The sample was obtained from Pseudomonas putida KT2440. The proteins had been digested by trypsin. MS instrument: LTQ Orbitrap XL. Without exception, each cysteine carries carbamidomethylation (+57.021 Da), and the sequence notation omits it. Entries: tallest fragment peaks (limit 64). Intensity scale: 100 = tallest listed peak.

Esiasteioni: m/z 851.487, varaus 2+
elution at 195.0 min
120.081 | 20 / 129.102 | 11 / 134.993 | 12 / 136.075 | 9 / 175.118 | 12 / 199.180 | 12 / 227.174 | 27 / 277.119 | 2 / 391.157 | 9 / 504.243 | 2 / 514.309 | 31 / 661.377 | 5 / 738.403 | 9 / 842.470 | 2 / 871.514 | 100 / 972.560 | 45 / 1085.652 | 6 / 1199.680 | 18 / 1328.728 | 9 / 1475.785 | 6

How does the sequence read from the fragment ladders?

A neutral mass of 1700.959 Da follows from the precursor at m/z 851.487 with charge 2+.

y ladder, read from the C-terminal end, beginning with water plus a proton (19.018):
y1 175.118: +156.100 = R
y? 514.309: +339.191 = an unassigned stretch
y? 661.377: +147.068 = F
y? 871.514: +210.137 = a mass that would fit L/I + P
y? 972.560: +101.046 = T
y? 1085.652: +113.092 = L/I
y? 1199.680: +114.028 = N
y? 1328.728: +129.048 = E
y? 1475.785: +147.057 = F
Step from the final y ion to the whole peptide (MH+): 226.18 = perhaps L/I + L/I

What the steps support is {226.18}FENLT{210.137}F{339.191}R; they leave the rest open. Any L could be I.

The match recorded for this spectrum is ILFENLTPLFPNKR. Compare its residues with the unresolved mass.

226.18 Da is IL, whose residues add up to 226.168.
210.137 Da is PL, whose residues add up to 210.137.
339.191 Da is PNK, whose residues add up to 339.191.
Whole peptide: calculated 1700.961 Da, measured 1700.959.

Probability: 0.99
Matched peaks: {"y1": 175.118, "y4": 514.309, "y5": 661.377, "y7": 871.514, "y8": 972.560, "y9": 1085.652, "y10": 1199.680, "y11": 1328.728, "y12": 1475.785, "y12²⁺": 738.403, "b2": 227.174, "a2": 199.180, "internal FE": 277.119, "internal LFEN": 504.243, "imm. F": 120.081}